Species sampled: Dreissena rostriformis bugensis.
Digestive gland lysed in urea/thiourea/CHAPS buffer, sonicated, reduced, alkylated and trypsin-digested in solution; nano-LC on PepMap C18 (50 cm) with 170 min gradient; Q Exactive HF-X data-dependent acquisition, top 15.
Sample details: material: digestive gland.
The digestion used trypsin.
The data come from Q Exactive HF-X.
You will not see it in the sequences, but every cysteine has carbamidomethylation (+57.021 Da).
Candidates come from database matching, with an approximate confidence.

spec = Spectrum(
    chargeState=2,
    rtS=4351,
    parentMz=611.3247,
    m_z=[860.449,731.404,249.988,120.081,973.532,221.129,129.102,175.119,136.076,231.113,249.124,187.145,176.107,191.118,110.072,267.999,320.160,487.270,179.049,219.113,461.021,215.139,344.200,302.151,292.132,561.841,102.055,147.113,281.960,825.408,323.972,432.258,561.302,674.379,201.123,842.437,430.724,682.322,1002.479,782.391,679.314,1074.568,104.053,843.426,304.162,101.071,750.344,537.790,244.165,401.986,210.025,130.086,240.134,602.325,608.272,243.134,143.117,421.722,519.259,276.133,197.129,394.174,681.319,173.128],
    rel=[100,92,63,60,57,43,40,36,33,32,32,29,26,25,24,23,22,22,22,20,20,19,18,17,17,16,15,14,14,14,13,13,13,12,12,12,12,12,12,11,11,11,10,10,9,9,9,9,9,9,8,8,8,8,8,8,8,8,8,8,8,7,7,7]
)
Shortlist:
  FTIEGLEKER 0.99
Modified residues: none | Formula: C54H88N14O18 | Calculated mass: 1220.6401 Da | Share of listed intensity explained: 52% | Bonds covered: 9 of 9 | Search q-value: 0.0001 | Protein: Microtubule-associated protein RP/EB family member 1 (DPMN_155014, A0A9D4J7I1) | Protein positions: 221-230 | Order taken from the database: none
Fragment assignments: y1 +R = 175.119; y2 +E = 304.162; y3 +K = 432.258; y4 +E = 561.302; y5 +L = 674.379; y6 +G = 731.404; y7 +E = 860.449; y7^2 = 430.724; y8 +I = 973.532; y8^2 = 487.270; y9^2 +T = 537.790; b2 +FT = 249.124; y7-H2O = 842.437; y7-NH3 = 843.426; y7-H2O^2 = 421.722; b2-H2O = 231.113; b3-H2O = 344.200; a2 = 221.129; parent-H2O^2 = 602.325; TI-CO internal = 187.145; TI internal = 215.139; IE internal = 243.134; imm E = 102.055; imm F = 120.081
Likely interfering peptide: VPQATQAEMQAAVDSCK/3 at m/z 611.95, with y1 = 147.113; b2 = 197.129; y3 = 394.174; y5 = 608.272; y7 = 750.344; b8 = 825.408